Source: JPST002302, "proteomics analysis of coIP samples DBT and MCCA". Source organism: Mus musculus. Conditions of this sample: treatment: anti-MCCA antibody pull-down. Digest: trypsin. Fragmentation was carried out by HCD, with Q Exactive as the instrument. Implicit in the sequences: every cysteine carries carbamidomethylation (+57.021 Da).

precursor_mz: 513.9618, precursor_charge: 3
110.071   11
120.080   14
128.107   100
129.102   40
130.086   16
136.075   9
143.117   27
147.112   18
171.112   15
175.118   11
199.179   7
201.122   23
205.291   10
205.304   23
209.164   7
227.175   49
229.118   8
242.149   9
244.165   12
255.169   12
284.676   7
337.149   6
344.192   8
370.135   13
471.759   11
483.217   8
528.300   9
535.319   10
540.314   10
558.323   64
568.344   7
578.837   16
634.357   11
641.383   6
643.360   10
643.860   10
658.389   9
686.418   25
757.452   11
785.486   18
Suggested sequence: [Formyl]-LLESGGGLVKPGGSLK, moderate, 80%; alternatively something else, very low, 20%
Labelled peaks:
110.071   11 ?
120.080   14 ?
128.107   100 ?
129.102   40 y1-H2O+
130.086   16 y1-NH3+
136.075   9 ?
143.117   27 ?
147.112   18 y1+
171.112   15 ?
175.118   11 ?
199.179   7 ?
201.122   23 ?
205.291   10 ?
205.304   23 ?
209.164   7 ?
227.175   49 a2+
229.118   8 ?
242.149   9 ?
244.165   12 ?
255.169   12 b2+
284.676   7 ?
337.149   6 ?
344.192   8 ?
370.135   13 ?
471.759   11 ?
483.217   8 ?
528.300   9 ?
535.319   10 y12++
540.314   10 ?
558.323   64 y6+
568.344   7 ?
578.837   16 y13++
634.357   11 y14-H2O++
641.383   6 ?
643.360   10 y14++
643.860   10 y14++ isotope
658.389   9 ?
686.418   25 y7+
757.452   11 ?
785.486   18 y8+